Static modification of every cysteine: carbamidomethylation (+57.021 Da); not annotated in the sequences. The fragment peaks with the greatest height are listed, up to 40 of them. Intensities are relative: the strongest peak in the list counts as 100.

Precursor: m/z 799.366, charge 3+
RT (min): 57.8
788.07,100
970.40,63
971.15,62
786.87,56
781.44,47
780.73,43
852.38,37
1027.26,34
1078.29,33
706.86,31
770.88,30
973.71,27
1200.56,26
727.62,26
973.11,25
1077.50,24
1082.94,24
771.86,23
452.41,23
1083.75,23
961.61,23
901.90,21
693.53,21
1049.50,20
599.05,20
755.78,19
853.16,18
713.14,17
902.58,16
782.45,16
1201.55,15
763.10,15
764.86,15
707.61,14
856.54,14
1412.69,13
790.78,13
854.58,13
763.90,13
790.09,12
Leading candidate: NQTIHVYKPDGCESEADFASK 99%
Formula: C102H154N28O37S; Intensity explained: 43%; Cleavages seen: 11 of 20; Protein match: Phosphoadenosine phosphosulfate reductase (MET16, P18408); Residues: 101-121
Peak assignments: 452.41 y4; 599.05 b10(2+); 693.53 b6; 706.86 y13(2+); 707.61 b12(2+); 763.10 b13-H2O(2+); 770.88 y14(2+); 852.38 y15(2+); 854.58 y8; 856.54 b7; 901.90 y16(2+); 961.61 y17-H2O(2+); 970.40 y17(2+); 973.11 b17(2+); 1027.26 y18(2+); 1077.50 y19(2+); 1200.56 y11; 1201.55 y11 M+1; 1412.69 y13

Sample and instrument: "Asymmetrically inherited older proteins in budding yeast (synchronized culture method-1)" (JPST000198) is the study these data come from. Taxon: Saccharomyces cerevisiae. The study looks for older proteins that are asymmetrically kept by budding yeast mother cells during division. Cells were synchronized in G1 with alpha-factor mating pheromone, then grown through one cycle while newly made proteins were labelled with a stable isotope amino acid. Mother and daughter cells were then separated and analysed in three datasets, each split into fractions. Conditions of this sample: material: mother cells; treatment: alpha-factor synchronization; time: one cell cycle after G1 release; fraction: fraction 6. Enzymatic digestion was performed using trypsin. Tandem mass spectra were obtained on LTQ Orbitrap. Fragment m/z values are accurate only to about 0.5.